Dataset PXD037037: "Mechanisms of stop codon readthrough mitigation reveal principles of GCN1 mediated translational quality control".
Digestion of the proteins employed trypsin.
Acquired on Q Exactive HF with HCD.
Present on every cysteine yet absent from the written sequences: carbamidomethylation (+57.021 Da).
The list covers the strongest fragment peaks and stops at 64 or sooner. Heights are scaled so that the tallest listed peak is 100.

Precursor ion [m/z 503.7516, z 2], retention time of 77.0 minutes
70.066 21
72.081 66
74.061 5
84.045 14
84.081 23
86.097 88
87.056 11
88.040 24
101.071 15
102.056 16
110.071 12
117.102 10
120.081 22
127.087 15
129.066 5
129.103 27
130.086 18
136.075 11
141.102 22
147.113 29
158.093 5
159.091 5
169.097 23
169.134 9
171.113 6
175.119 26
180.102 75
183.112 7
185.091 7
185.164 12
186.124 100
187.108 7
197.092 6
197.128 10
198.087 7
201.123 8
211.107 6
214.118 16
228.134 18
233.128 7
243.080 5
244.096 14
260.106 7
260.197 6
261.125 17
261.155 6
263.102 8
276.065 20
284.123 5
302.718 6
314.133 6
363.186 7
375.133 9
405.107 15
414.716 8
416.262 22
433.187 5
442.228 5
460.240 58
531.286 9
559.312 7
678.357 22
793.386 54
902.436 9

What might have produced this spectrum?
{"NVDFDQLR": 0.99}

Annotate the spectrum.
mz,ion
175.119,y1
416.262,y3
531.286,y4
678.357,y5
793.386,y6
214.118,b2
158.093,y1-NH3
197.092,b2-NH3
87.056,a1
186.124,a2
72.081,immonium V
84.045,immonium Q-NH3
86.097,immonium L/I
88.040,immonium D
101.071,immonium Q
120.081,immonium F